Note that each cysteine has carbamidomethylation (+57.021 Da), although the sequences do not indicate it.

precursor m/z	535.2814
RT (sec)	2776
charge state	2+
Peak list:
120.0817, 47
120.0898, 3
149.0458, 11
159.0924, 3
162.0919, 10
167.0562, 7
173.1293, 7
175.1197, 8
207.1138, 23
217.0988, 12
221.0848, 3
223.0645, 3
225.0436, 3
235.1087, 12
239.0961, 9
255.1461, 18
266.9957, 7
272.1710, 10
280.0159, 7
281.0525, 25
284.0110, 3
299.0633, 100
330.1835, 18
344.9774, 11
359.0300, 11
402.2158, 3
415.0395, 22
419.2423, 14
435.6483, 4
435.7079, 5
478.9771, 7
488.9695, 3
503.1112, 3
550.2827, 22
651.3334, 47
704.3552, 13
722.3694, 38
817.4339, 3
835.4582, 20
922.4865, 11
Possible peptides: {"FSLATMFPR": "99%"}
Cleavages seen: 8 of 8 | Protein's organism: Homo sapiens
Assigned peaks:
175.1197	y(1)
272.1710	y(2)
419.2423	y(3)
550.2827	y(4)
651.3334	y(5)
722.3694	y(6)
835.4582	y(7)
922.4865	y(8)
235.1087	b(2)
255.1461	y(2)-NH3
402.2158	y(3)-NH3
704.3552	y(6)-H2O
217.0988	b(2)-H2O
330.1835	b(3)-H2O
207.1138	a(2)
120.0817	F immonium

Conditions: This one is from Homo sapiens. Fragmentation mode: HCD.